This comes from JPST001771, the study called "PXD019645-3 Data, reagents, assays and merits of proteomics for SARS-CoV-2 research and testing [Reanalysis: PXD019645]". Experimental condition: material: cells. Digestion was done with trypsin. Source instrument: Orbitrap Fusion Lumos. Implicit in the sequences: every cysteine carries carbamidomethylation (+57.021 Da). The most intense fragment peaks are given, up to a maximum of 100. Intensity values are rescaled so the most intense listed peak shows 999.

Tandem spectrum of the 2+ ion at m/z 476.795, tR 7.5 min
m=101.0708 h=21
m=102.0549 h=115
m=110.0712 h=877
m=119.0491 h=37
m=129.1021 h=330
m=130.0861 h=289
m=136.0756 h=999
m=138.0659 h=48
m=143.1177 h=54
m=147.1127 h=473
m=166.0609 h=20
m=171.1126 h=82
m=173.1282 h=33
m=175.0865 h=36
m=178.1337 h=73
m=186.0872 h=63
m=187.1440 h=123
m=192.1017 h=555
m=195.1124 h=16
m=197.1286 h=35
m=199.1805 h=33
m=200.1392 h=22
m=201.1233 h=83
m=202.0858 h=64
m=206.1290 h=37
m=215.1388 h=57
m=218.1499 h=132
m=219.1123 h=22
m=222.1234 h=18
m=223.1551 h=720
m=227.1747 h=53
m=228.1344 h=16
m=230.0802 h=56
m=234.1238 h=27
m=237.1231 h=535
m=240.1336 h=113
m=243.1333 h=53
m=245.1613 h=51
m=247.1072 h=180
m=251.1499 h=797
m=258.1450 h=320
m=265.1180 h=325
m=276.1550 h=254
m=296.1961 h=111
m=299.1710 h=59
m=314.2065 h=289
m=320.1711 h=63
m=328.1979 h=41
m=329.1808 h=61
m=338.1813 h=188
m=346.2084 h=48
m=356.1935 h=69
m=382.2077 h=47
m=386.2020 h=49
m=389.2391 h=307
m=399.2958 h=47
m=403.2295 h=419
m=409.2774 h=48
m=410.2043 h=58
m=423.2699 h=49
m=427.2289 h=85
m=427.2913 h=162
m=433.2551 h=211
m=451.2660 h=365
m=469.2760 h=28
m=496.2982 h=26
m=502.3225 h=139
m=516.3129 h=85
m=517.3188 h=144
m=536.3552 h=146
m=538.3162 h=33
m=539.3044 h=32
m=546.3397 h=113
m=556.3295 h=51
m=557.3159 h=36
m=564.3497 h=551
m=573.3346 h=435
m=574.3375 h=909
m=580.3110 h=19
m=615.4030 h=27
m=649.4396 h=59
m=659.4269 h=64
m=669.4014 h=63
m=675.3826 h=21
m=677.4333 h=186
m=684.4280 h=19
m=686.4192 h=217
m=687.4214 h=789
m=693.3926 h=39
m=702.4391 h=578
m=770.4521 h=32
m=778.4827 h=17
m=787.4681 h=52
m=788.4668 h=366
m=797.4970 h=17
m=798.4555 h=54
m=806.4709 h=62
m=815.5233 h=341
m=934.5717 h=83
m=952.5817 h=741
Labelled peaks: {"y1 +K": 147.1127, "y2 +E": 276.1550, "y3 +L": 389.2391, "y4 +I": 502.3225, "y5 +I": 615.4030, "y6 +S": 702.4391, "y7 +L": 815.5233, "b2 +HL": 251.1499, "b3 +S": 338.1813, "b4 +I": 451.2660, "b5 +I": 564.3497, "b6 +L": 677.4333, "b7 +E": 806.4709, "y1-H2O": 129.1021, "y1-NH3": 130.0861, "y2-H2O": 258.1450, "y6-H2O": 684.4280, "b3-H2O": 320.1711, "b4-H2O": 433.2551, "b5-H2O": 546.3397, "b6-H2O": 659.4269, "b7-H2O": 788.4668, "a2": 223.1551, "a4": 423.2699, "a5": 536.3552, "a6": 649.4396, "a7": 778.4827, "p": 952.5817, "LS-CO internal": 173.1282, "II-CO internal": 199.1805, "LS internal": 201.1233, "LE-CO internal": 215.1388, "II internal": 227.1747, "LE internal": 243.1333, "LSI-H2O internal": 296.1961, "LSI internal": 314.2065, "LSII internal": 427.2913, "imm E": 102.0549, "imm H": 110.0712}
Proposed sequence: HLSIILEK - high
Mods: none | Calculated mass: 951.5753 Da | Intensity explained: 55% | Cleavages seen: 7 of 7 | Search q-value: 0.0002 | Precursor neutral mass: 951.575 Da | Order not shown by the fragments: none